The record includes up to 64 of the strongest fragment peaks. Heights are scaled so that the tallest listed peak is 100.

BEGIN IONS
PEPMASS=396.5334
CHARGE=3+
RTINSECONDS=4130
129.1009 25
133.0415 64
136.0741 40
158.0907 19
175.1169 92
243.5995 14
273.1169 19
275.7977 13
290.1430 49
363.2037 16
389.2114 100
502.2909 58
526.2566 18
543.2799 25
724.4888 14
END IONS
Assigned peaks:
* 175.1169 = y1
* 290.1430 = y2
* 389.2114 = y3
* 502.2909 = y4
* 275.7977 = y6^3
* 363.2037 = b3
* 526.2566 = b4
* 158.0907 = y1-NH3
* 273.1169 = y2-NH3
* 133.0415 = imm C(cam)
* 136.0741 = imm Y
Match: KFSYC[Carbamidomethyl]LVDR
Chance of being right: 0.99
Molecular formula: C53H82N14O15S
Error: -1.8 ppm
Explained intensity: 86%
Precursor neutral mass: 1186.578 Da

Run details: Sample conditions: organism: Nicotiana benthamiana. Digestion protease: trypsin. Acquisition details: instrument Orbitrap Exploris 480, fragmentation HCD.